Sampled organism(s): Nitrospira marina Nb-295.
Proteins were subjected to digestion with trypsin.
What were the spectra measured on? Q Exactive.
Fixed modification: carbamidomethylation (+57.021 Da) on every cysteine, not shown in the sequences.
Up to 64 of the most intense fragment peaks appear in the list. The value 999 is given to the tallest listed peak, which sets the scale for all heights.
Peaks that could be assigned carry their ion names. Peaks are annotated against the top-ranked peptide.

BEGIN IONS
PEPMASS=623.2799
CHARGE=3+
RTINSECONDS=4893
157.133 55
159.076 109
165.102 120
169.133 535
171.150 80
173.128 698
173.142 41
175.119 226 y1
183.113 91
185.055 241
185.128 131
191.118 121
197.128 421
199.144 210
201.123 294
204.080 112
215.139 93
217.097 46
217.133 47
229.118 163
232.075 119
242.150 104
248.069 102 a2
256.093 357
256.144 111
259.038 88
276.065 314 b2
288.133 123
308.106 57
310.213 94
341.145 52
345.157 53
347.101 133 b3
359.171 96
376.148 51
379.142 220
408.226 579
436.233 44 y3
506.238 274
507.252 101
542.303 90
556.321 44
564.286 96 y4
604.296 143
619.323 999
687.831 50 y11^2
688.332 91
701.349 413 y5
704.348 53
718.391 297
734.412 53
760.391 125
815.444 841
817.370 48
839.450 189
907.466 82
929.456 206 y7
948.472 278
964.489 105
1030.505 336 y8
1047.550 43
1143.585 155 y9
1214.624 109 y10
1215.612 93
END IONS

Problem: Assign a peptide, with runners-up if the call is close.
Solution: {"DCAFCALTLDHQNFR": 0.99}

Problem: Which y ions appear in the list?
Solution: y1, y3, y4, y5, y7, y8, y9, y10 and y11.

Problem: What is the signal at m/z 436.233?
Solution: Identity of m/z 436.233: y3 - the last 3 residues (NFR), charge 1+.

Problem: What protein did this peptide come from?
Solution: Uncharacterized protein (NITMOv2_3622, A0A0K2GGQ1, Nitrospira moscoviensis), residues 330 to 344; number of other genes with the same peptide: 2.

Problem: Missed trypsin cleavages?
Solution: None were missed.